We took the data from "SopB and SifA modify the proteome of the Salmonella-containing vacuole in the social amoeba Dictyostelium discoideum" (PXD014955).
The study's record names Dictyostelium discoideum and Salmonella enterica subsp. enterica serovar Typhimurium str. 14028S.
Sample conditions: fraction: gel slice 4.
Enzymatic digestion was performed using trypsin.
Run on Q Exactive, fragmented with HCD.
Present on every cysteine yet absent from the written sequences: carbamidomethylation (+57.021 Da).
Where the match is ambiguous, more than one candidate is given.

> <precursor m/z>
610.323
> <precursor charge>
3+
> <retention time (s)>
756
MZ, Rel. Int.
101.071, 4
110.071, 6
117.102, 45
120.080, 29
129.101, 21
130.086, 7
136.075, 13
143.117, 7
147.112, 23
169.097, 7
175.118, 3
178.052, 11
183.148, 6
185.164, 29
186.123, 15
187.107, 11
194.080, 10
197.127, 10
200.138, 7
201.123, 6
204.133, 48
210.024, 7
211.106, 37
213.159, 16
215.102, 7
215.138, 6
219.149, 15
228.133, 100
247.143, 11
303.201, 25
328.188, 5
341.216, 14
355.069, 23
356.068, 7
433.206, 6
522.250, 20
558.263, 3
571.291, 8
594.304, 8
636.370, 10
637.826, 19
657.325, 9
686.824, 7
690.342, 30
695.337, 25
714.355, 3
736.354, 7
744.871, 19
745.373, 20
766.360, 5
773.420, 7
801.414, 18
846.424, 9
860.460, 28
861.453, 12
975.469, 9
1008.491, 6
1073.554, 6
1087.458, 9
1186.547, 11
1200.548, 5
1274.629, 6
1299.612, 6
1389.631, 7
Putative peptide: VQIVDSNNVSHSFVVGK
Match probability: 0.99
Modifications: none
Monoisotopic mass: 1827.9479 Da
Cleavages seen: 11 of 16
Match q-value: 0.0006
Protein: AAA ATPase domain-containing protein (DD8-14, Q58A41)
Location: 125-141
Species: Dictyostelium discoideum
Neutral mass: 1827.947 Da
Fragment annotation:
b2 228.133
y2 204.133
b2-NH3 211.106
int IV-CO 185.164
imm. F 120.080
y8 860.460
y13 2+ 695.337
y3 303.201
y1 147.112
y1-H2O 129.101
y14 2+ 13C 745.373
y12 2+ 637.826
y14 2+ 744.871
y15 2+ 801.414
int IV 213.159
y2-H2O 186.123
int FV-CO 219.149
b3 341.216
int FV 247.143
y2-NH3 187.107
y6 636.370
y11 2+ 594.304
int VD 215.102
y1-NH3 130.086
y13-NH3 2+ 686.824
y14-NH3 2+ 736.354
y7 773.420
a2 200.138
imm. H 110.071
y12 1274.629
imm. Q 101.071